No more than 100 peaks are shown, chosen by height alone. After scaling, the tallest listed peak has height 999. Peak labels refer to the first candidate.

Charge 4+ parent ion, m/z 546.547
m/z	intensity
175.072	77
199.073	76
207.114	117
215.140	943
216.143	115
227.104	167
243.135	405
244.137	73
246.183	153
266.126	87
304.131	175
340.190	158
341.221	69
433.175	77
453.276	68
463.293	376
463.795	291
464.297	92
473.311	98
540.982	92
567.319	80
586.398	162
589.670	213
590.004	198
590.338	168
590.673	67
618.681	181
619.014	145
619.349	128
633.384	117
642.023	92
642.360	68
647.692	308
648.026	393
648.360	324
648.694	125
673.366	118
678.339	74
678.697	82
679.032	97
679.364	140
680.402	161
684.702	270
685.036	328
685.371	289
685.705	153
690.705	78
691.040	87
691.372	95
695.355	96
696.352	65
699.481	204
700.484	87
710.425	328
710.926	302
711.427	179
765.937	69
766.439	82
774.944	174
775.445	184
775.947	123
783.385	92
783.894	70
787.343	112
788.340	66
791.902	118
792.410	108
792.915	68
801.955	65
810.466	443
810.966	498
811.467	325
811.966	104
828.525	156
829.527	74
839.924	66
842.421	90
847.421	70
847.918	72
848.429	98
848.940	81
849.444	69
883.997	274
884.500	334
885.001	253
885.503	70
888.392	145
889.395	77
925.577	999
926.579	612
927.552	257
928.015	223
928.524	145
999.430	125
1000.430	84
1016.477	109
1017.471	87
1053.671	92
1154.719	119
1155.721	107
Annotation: 175.072 internal SS; 215.140 a2; 216.143 a2 isotope; 227.104 internal PE; 243.135 b2; 244.137 b2 isotope; 246.183 y2; 266.126 internal HQ; 340.190 internal PEI; 341.221 internal ILN; 453.276 internal PEIL; 463.293 y8(2+); 463.795 y8(2+) isotope; 464.297 y8(2+) 2nd isotope; 473.311 y4; 567.319 internal PEILN; 586.398 y5; 589.670 y15(3+); 590.004 y15(3+) isotope; 590.338 y15(3+) 2nd isotope; 590.673 y15(3+) 3rd isotope; 618.681 y16(3+); 619.014 y16(3+) isotope; 619.349 y16(3+) 2nd isotope; 633.384 y11-17(2+); 647.692 y17(3+); 648.026 y17(3+) isotope; 648.360 y17(3+) 2nd isotope; 648.694 y17(3+) 3rd isotope; 678.339 b12(2+); 680.402 internal PEILNL; 690.705 y18(3+); 691.040 y18(3+) isotope; 691.372 y18(3+) 2nd isotope; 699.481 y6; 700.484 y6 isotope; 710.425 y12(2+); 710.926 y12(2+) isotope; 711.427 y12(2+) 2nd isotope; 765.937 y13-18(2+); 766.439 y13-17(2+); 774.944 y13(2+); 775.445 y13(2+) isotope; 775.947 y13(2+) 2nd isotope; 801.955 y14-17(2+); 810.466 y14(2+); 810.966 y14(2+) isotope; 811.467 y14(2+) 2nd isotope; 811.966 y14(2+) 3rd isotope; 828.525 y7; 829.527 y7 isotope; 883.997 y15(2+); 884.500 y15(2+) isotope; 885.001 y15(2+) 2nd isotope; 885.503 y15(2+) 3rd isotope; 925.577 y8; 926.579 y8 isotope; 1053.671 y9; 1154.719 y10; 1155.721 y10 isotope
Interpretation: IESSFAEHQTKPEILNLVK
Probability: 99%
Other contenders: -
Modified residues: none; Molecular formula: C98H159N25O31; Theoretical neutral mass: 2182.1634 Da; Bond coverage: 15 of 18; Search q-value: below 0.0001; Measured neutral mass: 2182.159 Da; Order not fixed by the main ion series: H8-Q9, N16-L17, V18-K19

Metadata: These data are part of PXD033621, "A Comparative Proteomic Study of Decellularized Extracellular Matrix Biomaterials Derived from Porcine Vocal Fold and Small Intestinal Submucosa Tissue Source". The sample originates from Sus scrofa. The sample: material: vocal fold; treatment: decellularized. Proteolysis: trypsin. Which instrument? Orbitrap Fusion.